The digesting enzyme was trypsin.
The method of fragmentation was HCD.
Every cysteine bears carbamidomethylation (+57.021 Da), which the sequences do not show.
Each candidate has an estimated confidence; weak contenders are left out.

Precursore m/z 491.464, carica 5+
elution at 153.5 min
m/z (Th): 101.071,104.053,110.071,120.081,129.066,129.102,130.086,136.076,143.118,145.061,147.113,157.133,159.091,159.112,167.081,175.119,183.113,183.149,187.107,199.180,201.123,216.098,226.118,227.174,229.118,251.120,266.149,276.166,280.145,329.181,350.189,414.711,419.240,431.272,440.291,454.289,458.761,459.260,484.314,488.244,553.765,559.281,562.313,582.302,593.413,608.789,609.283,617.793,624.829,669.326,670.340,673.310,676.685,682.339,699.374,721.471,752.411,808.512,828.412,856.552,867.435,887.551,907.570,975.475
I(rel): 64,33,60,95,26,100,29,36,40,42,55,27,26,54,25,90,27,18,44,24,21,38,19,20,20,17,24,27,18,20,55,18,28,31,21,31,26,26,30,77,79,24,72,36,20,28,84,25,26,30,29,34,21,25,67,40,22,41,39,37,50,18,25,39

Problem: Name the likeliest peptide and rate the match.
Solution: VSGALIRPLPSQQMFEHMQKR
How sure: 0.99

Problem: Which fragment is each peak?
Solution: 101.071 [immonium Q]; 104.053 [immonium M]; 110.071 [immonium H]; 120.081 [immonium F]; 129.066 [int GA]; 145.061 [int SG]; 159.112 [a2]; 175.119 [y1]; 187.107 [b2]; 199.180 [int LI-CO]; 216.098 [int SQ]; 226.118 [b3-H2O]; 227.174 [int LI]; 329.181 [int SGAL]; 350.189 [y5++]; 414.711 [y6++]; 431.272 [y3]; 454.289 [b9++]; 488.244 [y7++]; 553.765 [y8++]; 562.313 [y4]; 608.789 [y9-H2O++]; 609.283 [y9-NH3++]; 617.793 [y9++]; 673.310 [y10-NH3++]; 682.339 [y5-NH3]; 699.374 [y5]; 828.412 [y6]; 907.570 [b9]; 975.475 [y7]

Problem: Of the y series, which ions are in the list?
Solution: y1, y3, y4, y5, y6, y7, y8 and y9.